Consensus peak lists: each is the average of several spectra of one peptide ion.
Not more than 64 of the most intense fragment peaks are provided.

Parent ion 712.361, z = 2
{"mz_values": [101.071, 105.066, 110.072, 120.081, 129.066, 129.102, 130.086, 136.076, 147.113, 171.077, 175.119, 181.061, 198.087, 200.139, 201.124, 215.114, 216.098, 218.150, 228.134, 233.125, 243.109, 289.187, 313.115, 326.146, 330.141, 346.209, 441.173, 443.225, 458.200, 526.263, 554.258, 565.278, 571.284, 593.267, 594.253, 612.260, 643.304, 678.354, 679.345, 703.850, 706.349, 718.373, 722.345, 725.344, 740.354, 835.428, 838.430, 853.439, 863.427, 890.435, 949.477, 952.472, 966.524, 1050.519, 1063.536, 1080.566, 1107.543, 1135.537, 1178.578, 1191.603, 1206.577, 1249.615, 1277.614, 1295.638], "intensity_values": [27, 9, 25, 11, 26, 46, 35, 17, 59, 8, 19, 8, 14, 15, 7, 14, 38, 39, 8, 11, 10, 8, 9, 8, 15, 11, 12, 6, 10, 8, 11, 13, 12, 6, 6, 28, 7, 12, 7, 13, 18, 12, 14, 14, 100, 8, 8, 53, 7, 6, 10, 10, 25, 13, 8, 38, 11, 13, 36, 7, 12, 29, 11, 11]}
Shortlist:
1. GASQNIIPSSTGAAK with a sodium ion in place of a proton (+21.982 Da); the site is not settled (near certain, 99%)
Protein: Glyceraldehyde-3-phosphate dehydrogenase A (gapA, P0A9B2)
Position in protein: 199-213
Organism: Escherichia coli
Fragment matches: [(643.30, "y7"), (740.35, "y8"), (853.44, "y9"), (966.52, "y10"), (1080.57, "y11"), (129.07, "b2"), (216.10, "b3"), (458.20, "b5"), (571.28, "b6"), (722.35, "y8-H2O"), (835.43, "y9-H2O"), (1063.54, "y11-NH3"), (1191.60, "y12-NH3"), (198.09, "b3-H2O"), (326.15, "b4-H2O"), (441.17, "b5-NH3"), (554.26, "b6-NH3"), (101.07, "a2"), (703.85, "p-NH3 2+"), (200.14, "internal NI-CO"), (215.11, "internal QN-CO"), (228.13, "internal NI"), (243.11, "internal QN"), (330.14, "internal SQN"), (443.23, "internal SQNI")]

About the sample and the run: Material from Escherichia coli was analysed. Fragmented by HCD.